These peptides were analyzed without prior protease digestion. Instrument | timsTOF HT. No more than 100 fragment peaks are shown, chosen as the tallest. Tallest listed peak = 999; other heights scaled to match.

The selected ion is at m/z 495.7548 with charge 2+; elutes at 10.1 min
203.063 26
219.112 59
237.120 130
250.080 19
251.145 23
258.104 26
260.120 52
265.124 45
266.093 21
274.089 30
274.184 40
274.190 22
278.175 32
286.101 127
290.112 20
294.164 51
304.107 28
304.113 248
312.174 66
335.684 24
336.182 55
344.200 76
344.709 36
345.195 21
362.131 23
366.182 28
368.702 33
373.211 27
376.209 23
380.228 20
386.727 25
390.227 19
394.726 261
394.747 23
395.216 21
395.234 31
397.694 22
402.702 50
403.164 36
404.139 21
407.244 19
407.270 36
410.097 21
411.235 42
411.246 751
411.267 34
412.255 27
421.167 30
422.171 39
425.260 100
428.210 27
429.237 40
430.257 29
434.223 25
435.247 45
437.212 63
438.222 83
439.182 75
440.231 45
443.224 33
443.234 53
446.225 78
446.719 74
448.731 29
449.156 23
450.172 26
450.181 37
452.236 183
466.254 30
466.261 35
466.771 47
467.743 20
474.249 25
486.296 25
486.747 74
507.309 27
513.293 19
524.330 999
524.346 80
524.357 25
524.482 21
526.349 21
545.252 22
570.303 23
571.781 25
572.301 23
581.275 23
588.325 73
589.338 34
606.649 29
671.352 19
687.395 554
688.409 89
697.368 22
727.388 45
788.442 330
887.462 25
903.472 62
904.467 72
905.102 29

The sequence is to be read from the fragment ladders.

A neutral mass of 989.495 Da follows from the precursor at m/z 495.7548 with charge 2+.

y ladder from the C-terminus, baseline water + proton = 19.018:
y2 274.190: +255.172 = a gap (could be R + V, in either order)
y3 411.246: +137.056 = H
y4 524.330: +113.084 = L/I
y5 687.395: +163.065 = Y
y6 788.442: +101.047 = T
y7 903.472: +115.030 = D
From the last y ion to the intact peptide (MH+): 87.03 = S

The b series is read from the N-terminus and starts from a proton (1.007):
b2 203.063: +202.056 = a gap (could be D + S, in either order)
b3 304.113: +101.050 = T

The steps fix SDTYLH<gap 255.172>, where a mass stands for residues that they leave open. Each L may be isoleucine.

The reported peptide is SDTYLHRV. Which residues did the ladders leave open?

The gap of 255.172 is RV, calculated 255.170.
Calculated mass 989.493 Da; observed 989.495 Da.

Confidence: firm, 99%
Fragment matches:
524.330 → y4
411.246 → y3
687.395 → y5
788.442 → y6
394.726 → y6++
304.113 → b3
452.236 → y7++
286.101 → b3-H2O
344.200 → y5++
486.747 → p-H2O++
904.467 → y7 13C
437.212 → b7++
903.472 → y7
443.234 → y7-H2O++
507.309 → y4-NH3
428.210 → b7-H2O++
203.063 → b2
335.684 → y5-NH3++
274.190 → y2